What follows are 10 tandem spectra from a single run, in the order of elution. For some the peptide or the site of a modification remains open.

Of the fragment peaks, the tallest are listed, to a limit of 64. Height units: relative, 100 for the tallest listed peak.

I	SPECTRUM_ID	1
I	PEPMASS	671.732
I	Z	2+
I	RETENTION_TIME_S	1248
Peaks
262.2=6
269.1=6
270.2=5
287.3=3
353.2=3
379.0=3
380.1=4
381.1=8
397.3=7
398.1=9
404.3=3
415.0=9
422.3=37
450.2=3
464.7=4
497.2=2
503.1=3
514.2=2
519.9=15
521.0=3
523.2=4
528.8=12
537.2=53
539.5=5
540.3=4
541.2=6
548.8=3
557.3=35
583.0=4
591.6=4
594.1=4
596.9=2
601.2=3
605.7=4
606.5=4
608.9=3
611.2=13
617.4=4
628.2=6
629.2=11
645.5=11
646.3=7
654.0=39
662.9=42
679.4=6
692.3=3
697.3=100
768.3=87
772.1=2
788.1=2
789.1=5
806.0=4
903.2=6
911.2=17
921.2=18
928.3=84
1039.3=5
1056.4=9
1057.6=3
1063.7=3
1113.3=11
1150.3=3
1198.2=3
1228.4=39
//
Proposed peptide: NN[Deamidated]GQC[Carbamidomethyl]AC[Carbamidomethyl]DC[Carbamidomethyl]SR
Estimated probability: 65%
Lower-ranked matches: N[Deamidated]NGQC[Carbamidomethyl]AC[Carbamidomethyl]DC[Carbamidomethyl]SR (35%)
Annotation for the leading candidate:
y2	262.2
b3-H2O	269.1
b3	287.3
b4-NH3	398.1
y3-H2O	404.3
b4	415.0
y3	422.3
y7++	464.7
y8-H2O++	519.9
y8++	528.8
y4	537.2
y9++	557.3
b6-H2O	628.2
b6-NH3	629.2
precursor-H2O++	662.9
y5	697.3
y6	768.3
b8-H2O	903.2
y7-NH3	911.2
b8	921.2
y7	928.3
y8-NH3	1039.3
y8	1056.4
y8 isotope	1057.6
y9	1113.3
b10-H2O	1150.3
y10	1228.4

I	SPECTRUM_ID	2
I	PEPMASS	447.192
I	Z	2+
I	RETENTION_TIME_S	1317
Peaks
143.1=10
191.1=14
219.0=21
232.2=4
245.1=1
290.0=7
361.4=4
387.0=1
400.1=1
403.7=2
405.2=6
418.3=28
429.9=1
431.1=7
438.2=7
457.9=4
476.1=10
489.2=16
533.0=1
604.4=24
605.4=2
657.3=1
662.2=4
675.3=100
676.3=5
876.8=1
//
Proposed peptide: SMAN[Deamidated]AGEGR
Estimated probability: 99%
Annotation:
a2	191.1
b2	219.0
y2	232.2
b3	290.0
y3	361.4
b4	405.2
y4	418.3
precursor-H2O++	438.2
b5	476.1
y5	489.2
y6	604.4
y6 isotope	605.4
y7-H2O	657.3
b7	662.2
y7	675.3
y7 isotope	676.3

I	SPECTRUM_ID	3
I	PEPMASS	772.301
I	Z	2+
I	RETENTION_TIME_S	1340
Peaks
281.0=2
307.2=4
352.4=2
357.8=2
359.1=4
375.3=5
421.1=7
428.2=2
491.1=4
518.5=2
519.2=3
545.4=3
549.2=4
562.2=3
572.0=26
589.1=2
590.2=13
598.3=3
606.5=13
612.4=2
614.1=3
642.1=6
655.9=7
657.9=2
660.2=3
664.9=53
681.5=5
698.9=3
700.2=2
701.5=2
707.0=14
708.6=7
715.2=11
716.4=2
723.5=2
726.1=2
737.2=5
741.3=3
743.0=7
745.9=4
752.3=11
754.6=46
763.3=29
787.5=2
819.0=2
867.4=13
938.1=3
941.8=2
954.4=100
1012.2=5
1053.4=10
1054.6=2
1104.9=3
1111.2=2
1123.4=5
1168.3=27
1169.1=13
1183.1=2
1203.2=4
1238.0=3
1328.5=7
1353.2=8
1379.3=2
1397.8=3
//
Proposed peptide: NTC[Carbamidomethyl]N[Deamidated]VSC[Carbamidomethyl]TGQNC[Carbamidomethyl]K
Estimated probability: 99%
Annotation:
y2	307.2
b3-NH3	359.1
y3	421.1
b4	491.1
y4	549.2
a5	562.2
b5-H2O	572.0
b5	590.2
y5	606.5
b6-NH3	660.2
y11++	664.9
y12++	715.2
precursor-H2O++	763.3
y7	867.4
y8	954.4
y9	1053.4
b10	1123.4
y10	1168.3
y10 isotope	1169.1
y11	1328.5

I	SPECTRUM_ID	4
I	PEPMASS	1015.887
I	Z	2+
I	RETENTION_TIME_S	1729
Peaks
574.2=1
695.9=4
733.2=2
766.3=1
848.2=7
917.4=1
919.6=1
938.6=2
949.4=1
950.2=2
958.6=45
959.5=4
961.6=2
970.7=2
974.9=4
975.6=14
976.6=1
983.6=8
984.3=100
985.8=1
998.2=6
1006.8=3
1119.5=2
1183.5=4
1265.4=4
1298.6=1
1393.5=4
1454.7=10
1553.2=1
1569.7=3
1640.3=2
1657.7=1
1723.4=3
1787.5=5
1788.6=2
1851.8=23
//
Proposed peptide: DSSGDC[Carbamidomethyl]KIC[Carbamidomethyl]C[Carbamidomethyl]DNPNM[Oxidation]NK
Estimated probability: 25%
Lower-ranked matches: DSSGDC[Carbamidomethyl]KIC[Carbamidomethyl]C[Carbamidomethyl]DNP[Oxidation]NMNK (10%)
Annotation for the leading candidate:
y7	848.2
y16++	958.6
precursor-H2O++	1006.8
b10	1183.5
y12	1569.7
y14-H2O	1723.4

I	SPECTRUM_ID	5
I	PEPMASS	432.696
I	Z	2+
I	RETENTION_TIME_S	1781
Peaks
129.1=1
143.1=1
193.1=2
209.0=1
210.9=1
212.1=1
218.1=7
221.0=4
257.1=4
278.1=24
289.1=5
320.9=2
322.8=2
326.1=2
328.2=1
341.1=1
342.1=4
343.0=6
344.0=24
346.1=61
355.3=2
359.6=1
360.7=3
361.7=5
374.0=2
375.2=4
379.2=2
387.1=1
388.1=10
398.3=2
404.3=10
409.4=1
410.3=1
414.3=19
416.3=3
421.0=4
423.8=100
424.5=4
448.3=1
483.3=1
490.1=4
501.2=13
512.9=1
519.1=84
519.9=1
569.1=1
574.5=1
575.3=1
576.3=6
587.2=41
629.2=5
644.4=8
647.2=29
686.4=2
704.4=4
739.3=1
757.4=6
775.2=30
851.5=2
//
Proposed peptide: GYGPGSGAGAA
Estimated probability: 99%
Annotation:
a2	193.1
y3	218.1
b2	221.0
b3	278.1
y4	289.1
y5	346.1
b4	375.2
precursor-H2O++	423.8
y7	490.1
b6-H2O	501.2
b6	519.1
b7	576.3
y8	587.2
b8-H2O	629.2
y9	644.4
b8	647.2
b9	704.4
b10-H2O	757.4
b10	775.2

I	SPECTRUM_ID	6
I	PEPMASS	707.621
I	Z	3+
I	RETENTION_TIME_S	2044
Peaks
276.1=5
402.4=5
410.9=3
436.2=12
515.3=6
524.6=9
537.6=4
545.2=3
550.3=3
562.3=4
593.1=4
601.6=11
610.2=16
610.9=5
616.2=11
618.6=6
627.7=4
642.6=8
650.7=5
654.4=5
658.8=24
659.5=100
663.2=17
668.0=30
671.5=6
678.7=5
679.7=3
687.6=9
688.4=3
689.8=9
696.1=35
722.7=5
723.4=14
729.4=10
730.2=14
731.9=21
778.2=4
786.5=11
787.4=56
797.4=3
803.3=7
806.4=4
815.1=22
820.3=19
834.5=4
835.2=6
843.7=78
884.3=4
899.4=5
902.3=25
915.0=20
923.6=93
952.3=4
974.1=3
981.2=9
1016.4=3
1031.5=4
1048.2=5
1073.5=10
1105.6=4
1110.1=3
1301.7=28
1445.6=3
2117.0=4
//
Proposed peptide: C[Carbamidomethyl]DC[Carbamidomethyl]GGNRPMGNN[Deamidated]GAPC[Carbamidomethyl]NIR
Estimated probability: 99%
Annotation:
b2	276.1
y3	402.4
b7++	410.9
b3	436.2
b9++ or y14+++	524.6
y10++	537.6
y4-NH3	545.2
b5	550.3
y4	562.3
b11++	610.2
y17+++	616.2
y18+++	654.4
b12-H2O++	658.8
y5	659.5
b12++	668.0
b13++	696.1
b14-H2O++	722.7
y13++	729.4
y6	730.2
b14++	731.9
y14++	786.5
y7	787.4
b7-NH3	803.3
y15++	815.1
b7	820.3
y16-H2O++	834.5
y16++	843.7
y8-H2O	884.3
b8-H2O	899.4
y8	902.3
y17++	923.6
b18++	974.1
y18++	981.2
y9	1016.4
b9	1048.2
y10	1073.5
b10	1105.6
y12	1301.7

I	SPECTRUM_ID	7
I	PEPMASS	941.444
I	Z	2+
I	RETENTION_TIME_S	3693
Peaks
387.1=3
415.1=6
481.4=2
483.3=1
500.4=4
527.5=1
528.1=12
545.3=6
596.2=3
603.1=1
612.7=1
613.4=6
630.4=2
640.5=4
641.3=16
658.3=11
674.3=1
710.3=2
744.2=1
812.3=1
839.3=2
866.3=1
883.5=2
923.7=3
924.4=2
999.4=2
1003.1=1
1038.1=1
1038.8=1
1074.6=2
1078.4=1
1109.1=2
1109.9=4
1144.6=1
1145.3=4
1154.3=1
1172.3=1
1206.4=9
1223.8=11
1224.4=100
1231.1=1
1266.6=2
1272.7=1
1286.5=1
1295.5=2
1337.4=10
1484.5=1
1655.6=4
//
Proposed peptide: LIGNFIPQC[Carbamidomethyl]ENN[Deamidated]GNYK
Estimated probability: 90%
Lower-ranked matches: LIGNFIPQC[Carbamidomethyl]ENNGN[Deamidated]YK (5%)
Annotation for the leading candidate:
y4	481.4
y8++	500.4
b5-NH3	528.1
b5	545.3
y5	596.2
b6-H2O	640.5
b6-NH3	641.3
b6	658.3
y7	839.3
b8	883.5
y10-H2O	1206.4
y10	1224.4
y11	1337.4
y14	1655.6

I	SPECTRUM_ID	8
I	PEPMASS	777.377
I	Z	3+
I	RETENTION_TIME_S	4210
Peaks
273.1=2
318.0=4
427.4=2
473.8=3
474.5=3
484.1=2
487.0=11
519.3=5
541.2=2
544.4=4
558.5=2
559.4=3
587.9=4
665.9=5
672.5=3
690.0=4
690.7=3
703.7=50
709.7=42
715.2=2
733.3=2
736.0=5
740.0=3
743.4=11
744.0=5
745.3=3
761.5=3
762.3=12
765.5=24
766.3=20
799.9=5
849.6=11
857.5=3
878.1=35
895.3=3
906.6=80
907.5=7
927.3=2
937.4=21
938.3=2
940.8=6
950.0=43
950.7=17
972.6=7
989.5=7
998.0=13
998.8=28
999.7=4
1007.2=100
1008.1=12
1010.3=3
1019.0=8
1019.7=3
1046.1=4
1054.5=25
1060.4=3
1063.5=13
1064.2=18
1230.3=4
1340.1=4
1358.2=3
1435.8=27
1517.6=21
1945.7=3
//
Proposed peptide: GFLNSGGFDGGFSN[Deamidated]GGLNTGGLKR
Estimated probability: 98%
Annotation:
b3	318.0
y10++	487.0
b5	519.3
y11++	544.4
b6-NH3	559.4
y12++	587.9
y14++	690.0
y22-H2O+++ or y22-NH3+++	703.7
y22+++	709.7
b8-H2O	762.3
y17++	849.6
y18++	878.1
b9	895.3
y19++	906.6
y20++	950.0
y10	972.6
y21-H2O++	998.0
y21-NH3++	998.8
y21++	1007.2
y22-H2O++	1054.5
y22++	1063.5
y15	1435.8

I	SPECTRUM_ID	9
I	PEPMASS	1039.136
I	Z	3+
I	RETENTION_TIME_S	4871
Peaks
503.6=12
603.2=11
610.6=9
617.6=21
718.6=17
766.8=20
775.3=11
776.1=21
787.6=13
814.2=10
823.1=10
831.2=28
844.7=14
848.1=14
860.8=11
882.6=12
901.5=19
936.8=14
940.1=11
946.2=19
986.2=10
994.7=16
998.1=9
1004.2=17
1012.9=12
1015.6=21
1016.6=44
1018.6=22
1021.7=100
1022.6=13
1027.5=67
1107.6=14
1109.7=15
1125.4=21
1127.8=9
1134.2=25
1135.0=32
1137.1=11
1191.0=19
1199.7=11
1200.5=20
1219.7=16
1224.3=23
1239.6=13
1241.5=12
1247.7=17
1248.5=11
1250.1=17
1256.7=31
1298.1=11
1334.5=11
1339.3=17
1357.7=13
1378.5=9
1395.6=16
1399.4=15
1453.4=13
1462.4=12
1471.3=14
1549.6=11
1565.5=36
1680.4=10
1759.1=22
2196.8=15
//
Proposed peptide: GFNGGGLNMGGFDN[Deamidated]GGLNTDGFNGGGLNTGGLR
Estimated probability: 75%
Lower-ranked matches: GFNGGGLNMGGFDNGGLN[Deamidated]TDGFNGGGLNTGGLR (5%)
Annotation for the leading candidate:
b7	603.2
y13++	610.6
y6	617.6
y15++ or b16-H2O++	718.6
y8	787.6
y17-H2O++	823.1
y9	844.7
y18++	860.8
b19-H2O++	882.6
y10	901.5
b20-H2O++	940.1
y21++	1004.2
y11	1015.6
y25++	1200.5
y13	1219.7
b27++	1250.1
y26++	1256.7
b28-H2O++	1298.1
y14	1334.5
b29++	1357.7
b15-H2O	1378.5
y30++	1399.4
b32-H2O++	1462.4
b32++	1471.3
y16	1549.6

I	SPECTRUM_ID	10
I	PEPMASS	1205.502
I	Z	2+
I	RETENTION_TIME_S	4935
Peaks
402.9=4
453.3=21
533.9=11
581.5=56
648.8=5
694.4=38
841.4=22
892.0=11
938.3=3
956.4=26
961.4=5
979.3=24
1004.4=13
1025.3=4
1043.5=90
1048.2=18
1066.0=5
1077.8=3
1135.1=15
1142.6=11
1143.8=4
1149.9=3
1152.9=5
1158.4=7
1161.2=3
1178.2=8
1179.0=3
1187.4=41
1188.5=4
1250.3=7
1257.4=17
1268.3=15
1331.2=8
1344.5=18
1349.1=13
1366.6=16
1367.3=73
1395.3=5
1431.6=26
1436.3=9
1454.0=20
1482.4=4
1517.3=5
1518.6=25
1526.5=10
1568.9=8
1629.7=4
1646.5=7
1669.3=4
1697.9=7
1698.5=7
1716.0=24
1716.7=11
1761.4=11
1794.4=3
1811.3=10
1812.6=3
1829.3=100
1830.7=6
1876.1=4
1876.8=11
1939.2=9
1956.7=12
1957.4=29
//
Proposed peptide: TN[Ammonia-loss]GFMDDQSSSDVSDFLQFMR
Estimated probability: 70%
Annotation:
b4	402.9
y3	453.3
b5	533.9
y4	581.5
y5	694.4
y6	841.4
b8	892.0
y7-H2O	938.3
y7	956.4
b9-H2O	961.4
b9	979.3
y17++	1004.4
y8-H2O	1025.3
y8	1043.5
b10-H2O	1048.2
y18++	1077.8
y9	1142.6
y9 isotope	1143.8
b12-H2O	1250.3
y10	1257.4
b12	1268.3
y11	1344.5
b13	1367.3
y12	1431.6
b14-H2O	1436.3
y13	1518.6
y14-NH3	1629.7
y14	1646.5
b16-H2O	1698.5
b16	1716.7
b17	1829.3
y16	1876.8

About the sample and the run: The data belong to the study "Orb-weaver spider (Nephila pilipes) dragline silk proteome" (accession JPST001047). Species sampled: Nephila pilipes. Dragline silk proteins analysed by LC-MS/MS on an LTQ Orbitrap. Sample conditions: material: dragline silk. The digest was prepared with trypsin. Analysis was carried out on LTQ Orbitrap. Expect fragment mass errors of up to 0.5 m/z.